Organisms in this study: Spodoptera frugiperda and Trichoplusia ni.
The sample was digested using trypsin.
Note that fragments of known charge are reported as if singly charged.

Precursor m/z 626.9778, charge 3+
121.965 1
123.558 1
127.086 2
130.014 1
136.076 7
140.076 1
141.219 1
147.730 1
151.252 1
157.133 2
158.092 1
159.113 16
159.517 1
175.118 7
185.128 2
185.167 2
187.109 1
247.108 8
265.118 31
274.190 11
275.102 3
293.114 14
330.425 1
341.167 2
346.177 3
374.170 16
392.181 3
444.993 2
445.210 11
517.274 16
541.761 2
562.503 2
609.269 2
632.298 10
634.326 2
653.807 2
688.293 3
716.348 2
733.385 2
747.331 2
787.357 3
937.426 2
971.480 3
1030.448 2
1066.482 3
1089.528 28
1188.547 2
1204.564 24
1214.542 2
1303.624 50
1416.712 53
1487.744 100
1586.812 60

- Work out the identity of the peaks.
  175.118	y1 +R
274.190	y2 +V
517.274	y5 +GGE
632.298	y6 +N[+0.9840]
747.331	y7 +D
374.170	y7++
1089.528	y10 +SVR
1204.564	y11 +D
1303.624	y12 +V
1416.712	y13 +L
1487.744	y14 +A
1586.812	y15 +V
293.114	b2 +EY
392.181	b3 +V
158.092	y1-NH3
275.102	b2-H2O
445.210	b4-H2O
265.118	a2
157.133	internal AL-CO
159.113	internal SV-CO
185.128	internal AL
187.109	internal SV
136.076	imm Y

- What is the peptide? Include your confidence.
  EYVALVDSVRDN[+0.9840]GGEVR
Posterior probability: 0.99
Close rivals: none